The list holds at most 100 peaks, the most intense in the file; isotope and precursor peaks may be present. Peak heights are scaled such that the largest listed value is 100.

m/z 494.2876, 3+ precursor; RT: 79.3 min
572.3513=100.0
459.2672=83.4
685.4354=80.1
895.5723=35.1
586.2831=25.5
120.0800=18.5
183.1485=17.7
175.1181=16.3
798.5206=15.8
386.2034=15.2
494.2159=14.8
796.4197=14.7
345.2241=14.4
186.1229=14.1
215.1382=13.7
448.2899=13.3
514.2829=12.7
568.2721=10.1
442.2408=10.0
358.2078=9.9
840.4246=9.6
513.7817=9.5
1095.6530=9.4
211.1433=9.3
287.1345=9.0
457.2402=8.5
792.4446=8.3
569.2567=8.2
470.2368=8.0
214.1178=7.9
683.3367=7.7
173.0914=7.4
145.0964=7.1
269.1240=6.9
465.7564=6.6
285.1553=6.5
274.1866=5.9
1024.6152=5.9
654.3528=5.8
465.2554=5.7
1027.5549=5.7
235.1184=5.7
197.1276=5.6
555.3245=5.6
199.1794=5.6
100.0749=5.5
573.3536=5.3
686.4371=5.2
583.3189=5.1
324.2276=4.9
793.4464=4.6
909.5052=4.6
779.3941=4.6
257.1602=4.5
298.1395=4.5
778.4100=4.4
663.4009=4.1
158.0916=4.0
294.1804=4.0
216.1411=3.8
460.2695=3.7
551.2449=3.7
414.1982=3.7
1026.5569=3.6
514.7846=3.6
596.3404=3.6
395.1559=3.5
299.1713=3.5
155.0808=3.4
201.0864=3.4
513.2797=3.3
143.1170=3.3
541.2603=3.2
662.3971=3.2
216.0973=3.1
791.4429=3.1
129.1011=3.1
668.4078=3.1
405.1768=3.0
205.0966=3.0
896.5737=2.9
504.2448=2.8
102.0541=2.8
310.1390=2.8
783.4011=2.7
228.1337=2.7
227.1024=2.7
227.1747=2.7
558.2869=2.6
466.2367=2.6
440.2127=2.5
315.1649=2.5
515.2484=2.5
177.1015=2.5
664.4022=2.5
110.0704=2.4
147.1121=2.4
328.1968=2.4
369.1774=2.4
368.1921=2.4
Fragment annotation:
175.1181  y1 +R
274.1866  y2 +V
345.2241  y3 +A
459.2672  y4 +N
572.3513  y5 +L
685.4354  y6 +L
798.5206  y7 +L
895.5723  y8 +P
448.2899  y8++
1024.6152  y9 +E
1095.6530  y10 +A
173.0914  b2 +AT
287.1345  b3 +N
386.2034  b4 +V
457.2402  b5 +A
586.2831  b6 +E
683.3367  b7 +P
796.4197  b8 +L
909.5052  b9 +L
158.0916  y1-NH3
257.1602  y2-NH3
328.1968  y3-NH3
442.2408  y4-NH3
555.3245  y5-NH3
668.4078  y6-NH3
155.0808  b2-H2O
269.1240  b3-H2O
368.1921  b4-H2O
369.1774  b4-NH3
440.2127  b5-NH3
568.2721  b6-H2O
569.2567  b6-NH3
778.4100  b8-H2O
779.3941  b8-NH3
145.0964  a2
358.2078  a4
558.2869  a6
183.1485  PL-CO internal
186.1229  NV-CO internal
199.1794  LL-CO internal
201.0864  AE internal
211.1433  PL internal
214.1178  NV internal
216.0973  TN internal
227.1024  EP internal
227.1747  LL internal
228.1337  LN internal
285.1553  NVA internal
298.1395  AEP internal
299.1713  LNA internal
315.1649  TNV internal
324.2276  PLL internal
414.1982  NVAE internal
102.0541  imm. E
460.2695  y4 isotope
573.3536  y5 isotope
686.4371  y6 isotope
896.5737  y8 isotope
Likeliest peptide: ATNVAEPLLLNAVR
Confidence in the match: secure, 99%
Could also be: nothing close
Modifications: none
Chemical formula: C65H113N19O20
Calculated monoisotopic mass: 1479.8409 Da
Error: +0.0 ppm
Bonds covered: 12 of 13
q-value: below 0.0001
Measured neutral mass: 1479.841 Da

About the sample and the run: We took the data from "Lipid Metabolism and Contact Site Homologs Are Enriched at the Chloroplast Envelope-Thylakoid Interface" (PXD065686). The material is from Lathyrus oleraceus. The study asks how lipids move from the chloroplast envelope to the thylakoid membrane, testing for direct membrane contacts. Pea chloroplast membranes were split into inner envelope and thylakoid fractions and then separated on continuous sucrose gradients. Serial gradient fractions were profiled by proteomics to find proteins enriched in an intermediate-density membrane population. Conditions of this sample: material: chloroplast membrane fraction; extract: sucrose gradient membrane fraction, in-gel tryptic digest. Digestion protease: trypsin. MS instrument: Orbitrap Eclipse.